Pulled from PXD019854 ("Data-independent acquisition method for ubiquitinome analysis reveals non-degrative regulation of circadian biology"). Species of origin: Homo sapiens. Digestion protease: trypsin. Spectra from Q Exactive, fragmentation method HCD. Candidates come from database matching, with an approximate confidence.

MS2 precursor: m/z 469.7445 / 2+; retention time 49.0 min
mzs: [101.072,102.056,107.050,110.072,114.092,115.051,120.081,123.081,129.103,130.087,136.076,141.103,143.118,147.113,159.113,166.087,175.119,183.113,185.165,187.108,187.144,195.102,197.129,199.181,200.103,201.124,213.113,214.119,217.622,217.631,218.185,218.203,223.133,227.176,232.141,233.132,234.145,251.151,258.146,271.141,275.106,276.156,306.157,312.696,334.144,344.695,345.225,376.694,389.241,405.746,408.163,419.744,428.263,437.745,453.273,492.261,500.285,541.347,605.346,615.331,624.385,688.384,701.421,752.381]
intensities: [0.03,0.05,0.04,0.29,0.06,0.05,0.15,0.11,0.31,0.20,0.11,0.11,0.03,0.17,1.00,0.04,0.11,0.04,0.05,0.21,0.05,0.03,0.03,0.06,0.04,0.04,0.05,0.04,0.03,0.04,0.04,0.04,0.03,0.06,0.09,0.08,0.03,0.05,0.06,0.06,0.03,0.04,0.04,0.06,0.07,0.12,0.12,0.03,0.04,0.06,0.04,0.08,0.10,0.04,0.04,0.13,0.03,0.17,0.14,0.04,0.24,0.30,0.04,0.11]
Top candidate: SVM[Oxidation]LM[Oxidation]LGR 99%
Modifications: oxidation on M3 and oxidation on M5 | Formula: C38H71N11O12S2 | Calculated monoisotopic mass: 937.4725 Da | Precursor error: +2.1 ppm | Explained intensity: 45% | Bond coverage: 6 of 7 | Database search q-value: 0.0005 | Precursor neutral mass: 937.474 Da | Order not fixed by the main ion series: S1-V2
Interpreted peaks:
159.113	a2
175.119	y1
187.108	b2
232.141	y2
334.144	b3
344.695	y6-CH4SO++
345.225	y3
376.694	y6++
408.163	internal M[Oxidation]LM[Oxidation]
428.263	y4-CH4SO
437.745	precursor-CH4SO++
492.261	y4
541.347	y5-CH4SO
605.346	y5
688.384	y6-CH4SO
752.381	y6